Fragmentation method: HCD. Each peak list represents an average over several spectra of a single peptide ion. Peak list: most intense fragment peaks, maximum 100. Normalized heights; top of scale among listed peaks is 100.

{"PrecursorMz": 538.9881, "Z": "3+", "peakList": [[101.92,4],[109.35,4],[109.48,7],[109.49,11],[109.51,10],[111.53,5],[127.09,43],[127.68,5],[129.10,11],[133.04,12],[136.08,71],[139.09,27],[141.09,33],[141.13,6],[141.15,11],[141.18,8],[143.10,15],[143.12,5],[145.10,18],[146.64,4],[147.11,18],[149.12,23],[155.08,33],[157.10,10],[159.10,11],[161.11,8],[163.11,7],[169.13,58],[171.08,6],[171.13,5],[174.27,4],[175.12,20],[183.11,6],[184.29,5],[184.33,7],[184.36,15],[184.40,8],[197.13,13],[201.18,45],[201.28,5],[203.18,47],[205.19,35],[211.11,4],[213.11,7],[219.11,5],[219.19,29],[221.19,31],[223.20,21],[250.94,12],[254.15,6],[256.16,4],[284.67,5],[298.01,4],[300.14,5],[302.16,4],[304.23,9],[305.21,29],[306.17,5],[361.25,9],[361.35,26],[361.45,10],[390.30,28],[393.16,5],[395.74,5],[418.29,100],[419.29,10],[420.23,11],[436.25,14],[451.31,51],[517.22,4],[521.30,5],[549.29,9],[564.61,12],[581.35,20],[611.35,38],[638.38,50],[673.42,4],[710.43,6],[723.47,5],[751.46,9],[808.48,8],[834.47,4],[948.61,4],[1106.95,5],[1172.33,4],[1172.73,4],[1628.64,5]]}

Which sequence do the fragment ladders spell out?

The neutral mass calculated from the precursor m/z 538.9881 and charge 3+ is 1613.942 Da.

The y series is read from the C-terminus and starts from water plus a proton (19.018):
y1 451.31: +432.29 = K(+304.21)
y(n) 611.35: +160.04 = a gap that fits C + G (order open)
y(n) 710.43: +99.08 = V
Gap from the last y ion to MH+: 904.52 = an open gap

b ladder from the N-terminus, baseline proton = 1.007:
b1 418.29: +417.28 = L/I with the terminal +304.21
b2 581.35: +163.06 = Y
b3 638.38: +57.03 = G
b4 751.46: +113.08 = L/I
b5 808.48: +57.02 = G

Between the cleavages of b 808.48 and y 710.43, by the precursor mass: 97.05 = P

Reading, N- to C-terminus: [+304.2054]-LYGLGPV[160.04 Da]K[+304.2054] (unresolved stretches are given as masses). L = Leu or Ile.

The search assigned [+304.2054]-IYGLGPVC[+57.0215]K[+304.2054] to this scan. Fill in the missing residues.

160.04 = C[+57.0215] (calculated 160.031)
The whole peptide comes to 1613.942 Da, against 1613.942 measured.

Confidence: firm
Identified fragments: imm. C(cam) 133.04 | imm. Y 136.08 | int GPV 254.15 | whole tag 305.21 | y2++ 306.17 | a1 390.30 | b1 418.29 | b1 iso1 419.29 | y1 451.31 | b2 581.35 | y2 611.35 | b3 638.38 | y3 710.43 | a4 723.47 | b4 751.46 | b5 808.48